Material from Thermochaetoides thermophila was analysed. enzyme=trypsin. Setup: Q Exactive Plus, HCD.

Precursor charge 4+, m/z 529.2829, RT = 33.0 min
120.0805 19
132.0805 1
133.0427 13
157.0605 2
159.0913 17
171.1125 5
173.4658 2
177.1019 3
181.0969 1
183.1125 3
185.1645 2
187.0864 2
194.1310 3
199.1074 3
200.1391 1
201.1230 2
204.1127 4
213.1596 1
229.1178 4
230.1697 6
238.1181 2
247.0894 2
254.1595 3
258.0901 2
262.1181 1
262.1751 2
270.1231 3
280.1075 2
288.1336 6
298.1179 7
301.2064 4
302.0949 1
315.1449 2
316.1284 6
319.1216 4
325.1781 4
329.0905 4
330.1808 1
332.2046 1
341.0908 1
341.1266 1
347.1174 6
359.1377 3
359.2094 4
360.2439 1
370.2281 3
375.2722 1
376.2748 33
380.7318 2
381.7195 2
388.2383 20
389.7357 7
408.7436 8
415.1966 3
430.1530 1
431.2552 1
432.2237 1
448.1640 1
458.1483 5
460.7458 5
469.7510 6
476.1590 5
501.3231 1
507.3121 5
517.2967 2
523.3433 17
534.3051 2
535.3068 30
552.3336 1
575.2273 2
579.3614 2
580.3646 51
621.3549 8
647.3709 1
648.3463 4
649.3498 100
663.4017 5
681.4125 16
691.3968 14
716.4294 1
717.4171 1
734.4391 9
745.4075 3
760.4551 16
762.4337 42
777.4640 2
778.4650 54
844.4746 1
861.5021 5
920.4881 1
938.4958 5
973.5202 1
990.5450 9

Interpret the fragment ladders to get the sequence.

Precursor: m/z 529.2829; charge: 4+; neutral mass: 2113.102 Da.

Starting from water plus a proton (19.018), the y series reads from the C-terminus:
y1 376.2748: +357.2570 = K(+229.16)
y2 523.3433: +147.0685 = F
y3 580.3646: +57.0213 = G
y4 681.4125: +101.0479 = T
y5 778.4650: +97.0525 = P
y6 938.4958: +160.0308 = C(+57.02)
Gap from the last y ion to MH+: 1175.61 = unidentified residues

Starting from a proton (1.007), the b series reads from the N-terminus:
b1 301.2064: +300.1991 = A with the terminal +229.16
b2 388.2383: +87.0319 = S
b3 535.3068: +147.0685 = F
b4 649.3498: +114.0430 = N
b5 762.4337: +113.0839 = L/I
b6 861.5021: +99.0684 = V
b7 990.5450: +129.0429 = E

From b 990.5450, y 938.4958 and the neutral mass: 186.08 = W

So the match is (+229.16)-ASFNLVEWC(+57.02)PTGFK(+229.16), and its mass works out to 2113.107 Da. The mass differences alone cannot distinguish L from I.

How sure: 0.99
Labelled peaks:
649.3498	b4
778.4650	y5
580.3646	y3
762.4337	b5
376.2748	y1
535.3068	b3
388.2383	b2
120.0805	Imm-F
159.0913	Imm-W
523.3433	y2
760.4551	y5-H2O
681.4125	y4
133.0427	Imm-C(cam)
734.4391	a5
990.5450	b7
621.3549	a4
389.7357	y5^2
298.1179	internal EW-H2O
230.1697	whole tag
469.7510	y6^2
288.1336	internal EW-CO
316.1284	internal EW
347.1174	internal WC(+57.02)
861.5021	b6
476.1590	internal EWC(+57.02)
507.3121	a3
458.1483	internal EWC(+57.02)-H2O
938.4958	y6
171.1125	internal PT-CO
663.4017	y4-H2O
460.7458	y6-H2O^2
319.1216	internal WC(+57.02)-CO
229.1178	internal VE
301.2064	b1
359.1377	internal C(+57.02)PT
415.1966	internal VEW
370.2281	b2-H2O
199.1074	internal PT
745.4075	b5-NH3
262.1751	y2^2
201.1230	internal VE-CO
258.0901	internal C(+57.02)P
575.2273	internal VEWC(+57.02)
517.2967	b3-H2O
185.1645	internal LV-CO
380.7318	y5-H2O^2
341.1266	internal C(+57.02)PT-H2O
332.2046	y4-H2O^2
262.1181	internal FN
844.4746	b6-NH3
973.5202	b7-NH3
181.0969	internal PT-H2O
360.2439	a2
213.1596	internal LV
920.4881	y6-H2O